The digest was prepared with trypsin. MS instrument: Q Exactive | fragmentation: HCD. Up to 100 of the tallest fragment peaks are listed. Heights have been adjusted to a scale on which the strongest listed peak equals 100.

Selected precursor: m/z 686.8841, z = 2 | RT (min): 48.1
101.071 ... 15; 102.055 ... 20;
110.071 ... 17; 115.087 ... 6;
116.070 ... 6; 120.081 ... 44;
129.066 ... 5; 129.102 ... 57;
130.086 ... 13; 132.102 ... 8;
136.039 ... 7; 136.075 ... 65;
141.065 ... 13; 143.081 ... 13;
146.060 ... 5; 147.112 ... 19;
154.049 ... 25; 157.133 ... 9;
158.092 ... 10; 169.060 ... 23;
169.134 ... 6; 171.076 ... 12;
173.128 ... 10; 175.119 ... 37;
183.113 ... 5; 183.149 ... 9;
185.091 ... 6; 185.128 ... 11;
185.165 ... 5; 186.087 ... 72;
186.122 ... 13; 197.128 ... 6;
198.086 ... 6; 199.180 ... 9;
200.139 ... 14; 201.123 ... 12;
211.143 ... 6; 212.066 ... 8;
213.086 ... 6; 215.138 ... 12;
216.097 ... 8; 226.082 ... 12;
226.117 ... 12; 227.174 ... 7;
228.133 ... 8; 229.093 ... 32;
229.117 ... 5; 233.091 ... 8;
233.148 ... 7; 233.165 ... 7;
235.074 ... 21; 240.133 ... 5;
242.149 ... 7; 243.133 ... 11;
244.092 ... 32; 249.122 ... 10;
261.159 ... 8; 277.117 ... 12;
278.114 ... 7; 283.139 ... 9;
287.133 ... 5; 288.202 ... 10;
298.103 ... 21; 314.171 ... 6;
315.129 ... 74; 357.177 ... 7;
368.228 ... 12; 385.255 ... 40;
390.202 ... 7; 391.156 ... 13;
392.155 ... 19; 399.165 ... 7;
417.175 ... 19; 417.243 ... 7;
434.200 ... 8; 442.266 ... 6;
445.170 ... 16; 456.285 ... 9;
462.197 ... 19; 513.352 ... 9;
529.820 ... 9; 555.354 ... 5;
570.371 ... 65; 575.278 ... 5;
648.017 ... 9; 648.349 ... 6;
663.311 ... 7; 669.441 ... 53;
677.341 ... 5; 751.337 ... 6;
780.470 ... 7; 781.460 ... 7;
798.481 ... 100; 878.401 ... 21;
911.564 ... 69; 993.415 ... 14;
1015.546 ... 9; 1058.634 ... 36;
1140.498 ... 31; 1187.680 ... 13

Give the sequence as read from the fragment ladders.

A neutral mass of 1371.754 Da follows from the precursor at m/z 686.8841 with charge 2+.

Series: y; read from: C-terminus; start: water plus a proton (19.018):
y1 175.119: +156.101 = R
y2 288.202: +113.083 = L/I
y3 385.255: +97.053 = P
y4 513.352: +128.097 = K
y5 570.371: +57.019 = G
y6 669.441: +99.070 = V
y7 798.481: +129.040 = E
y8 911.564: +113.083 = L/I
y9 1058.634: +147.070 = F
y10 1187.680: +129.046 = E
Final y -> MH+: 185.08 = perhaps A + N, or G + Q (order unknown)

The b series goes from the N-terminus, and its starting value is a proton (1.007):
b2 186.087: +185.080 = perhaps A + N, or G + Q (order unknown)
b3 315.129: +129.042 = E
b4 462.197: +147.068 = F
b5 575.278: +113.081 = L/I

The steps fix [185.080 Da]EFLEVGKPLR, where a mass stands for residues that they leave open. I and L are not distinguished.

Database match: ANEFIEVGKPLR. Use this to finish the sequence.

AN accounts for the 185.080 gap (calc. 185.080).
Whole peptide: calculated 1371.751 Da, measured 1371.754.

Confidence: firm, 99%
Peaks accounted for:
y7	798.481
b3	315.129
b2	186.087
y8	911.564
y5	570.371
y6	669.441
Imm-F	120.081
y3	385.255
y1	175.119
y9	1058.634
NE internal	244.092
b2-17	169.060
b3-17	298.103
Imm-E	102.055
b4	462.197
b4-17	445.170
GK internal	186.122
y10	1187.680
EF internal	277.117
EV-28 internal	201.123
IE-28 internal	215.138
y3-17	368.228
NE-18 internal	226.082
IE internal	243.133
a2	158.092
y2	288.202
EF-28 internal	249.122
y4	513.352
y9(2+)	529.820
PL-28 internal	183.149
y8(2+)	456.285
a4	434.200
NE-28 internal	216.097
FI internal	261.159
EFI internal	390.202
y7-18	780.470
FI-28 internal	233.165
y7-17	781.460
PL internal	211.143
a3	287.133
b5	575.278
EV internal	229.117